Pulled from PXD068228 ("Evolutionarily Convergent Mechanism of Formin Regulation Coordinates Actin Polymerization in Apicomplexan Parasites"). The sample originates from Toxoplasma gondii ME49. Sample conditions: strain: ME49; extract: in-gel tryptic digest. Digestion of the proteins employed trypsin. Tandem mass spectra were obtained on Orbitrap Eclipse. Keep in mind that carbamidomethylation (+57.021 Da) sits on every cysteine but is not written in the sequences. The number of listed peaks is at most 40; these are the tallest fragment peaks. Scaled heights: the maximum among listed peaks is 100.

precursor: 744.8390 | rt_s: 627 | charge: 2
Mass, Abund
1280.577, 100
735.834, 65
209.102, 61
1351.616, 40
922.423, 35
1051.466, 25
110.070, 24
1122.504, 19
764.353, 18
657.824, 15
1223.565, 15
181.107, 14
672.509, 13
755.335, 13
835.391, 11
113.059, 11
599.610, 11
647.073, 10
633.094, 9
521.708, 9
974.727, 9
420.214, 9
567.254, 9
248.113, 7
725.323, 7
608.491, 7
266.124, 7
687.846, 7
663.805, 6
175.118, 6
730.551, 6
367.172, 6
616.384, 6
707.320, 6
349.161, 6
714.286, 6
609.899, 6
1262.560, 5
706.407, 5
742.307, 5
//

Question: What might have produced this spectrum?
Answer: HAGTAESAGSAESASR (99%)

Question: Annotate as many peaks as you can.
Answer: 175.118 y1, 420.214 y4, 707.320 y7, 764.353 y8, 835.391 y9, 922.423 y10, 1051.466 y11, 1122.504 y12, 1223.565 y13, 1280.577 y14, 1351.616 y15, 209.102 b2, 266.124 b3, 367.172 b4, 567.254 b6, 725.323 b8, 1262.560 y14-H2O, 248.113 b3-H2O, 349.161 b4-H2O, 181.107 a2, 735.834 precursor-H2O++, 110.070 Imm-H

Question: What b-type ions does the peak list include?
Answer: b2, b3, b4, b6 and b8.

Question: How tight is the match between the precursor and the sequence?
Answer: m/z calculated: 744.8373. Resulting error: +2.3 ppm.

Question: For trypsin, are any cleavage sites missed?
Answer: None were missed.